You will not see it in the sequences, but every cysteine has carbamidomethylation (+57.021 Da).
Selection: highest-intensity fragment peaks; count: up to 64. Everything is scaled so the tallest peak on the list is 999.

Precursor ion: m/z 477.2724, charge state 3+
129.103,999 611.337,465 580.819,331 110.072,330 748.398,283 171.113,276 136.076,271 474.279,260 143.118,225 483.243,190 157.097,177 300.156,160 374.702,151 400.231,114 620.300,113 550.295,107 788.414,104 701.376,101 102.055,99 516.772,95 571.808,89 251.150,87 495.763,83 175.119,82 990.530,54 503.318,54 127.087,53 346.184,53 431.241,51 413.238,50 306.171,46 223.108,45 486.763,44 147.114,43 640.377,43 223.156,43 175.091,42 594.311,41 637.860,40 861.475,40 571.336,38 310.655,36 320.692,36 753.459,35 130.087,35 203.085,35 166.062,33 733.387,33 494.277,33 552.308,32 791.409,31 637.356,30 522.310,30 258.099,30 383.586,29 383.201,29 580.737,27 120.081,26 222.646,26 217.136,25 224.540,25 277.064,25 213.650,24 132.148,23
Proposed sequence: GVIGLEIHHGNRK
P(correct): 99%
Modified residues: none
Monoisotopic mass: 1428.7950 Da
Mass error: +0.3 ppm
Bonds covered: 9 of 12
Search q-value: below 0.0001
Protein: 60S ribosomal protein L9 (NCU02744, Q7SGA6)
Location: 51-63
Residues whose order the peaks leave open: G1-V2, G10-R12
Peak assignments: y1 = 147.114, y4 = 474.279, y5 = 611.337, y5(2+) = 306.171, y6 = 748.398, y6(2+) = 374.702, y7 = 861.475, y7(2+) = 431.241, y8 = 990.530, y8(2+) = 495.763, y9(2+) = 552.308, y10(2+) = 580.819, y11(2+) = 637.356, b2 = 157.097, y1-NH3 = 130.087, y3-NH3 = 400.231, y5-NH3 = 594.311, y8-H2O(2+) = 486.763, y10-H2O(2+) = 571.808, a2 = 129.103, int(IG-CO) = 143.118, int(IG) = 171.113, int(IH-CO) = 223.156, int(IH) = 251.150, int(GLE) = 300.156, int(IGLE) = 413.238, immonium E = 102.055, immonium H = 110.072, y11(2+) iso1 = 637.860

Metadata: The analysed material came from Neurospora crassa. Sample conditions: strain: FGSC 2489; genotype: wild type; medium: Vogel's salts, pre-grown on 2% sucrose; treatment: D-xylose; dose: 2 mM; time: 2 minute. The enzyme used for digestion was trypsin. For these measurements the instrument was Q Exactive.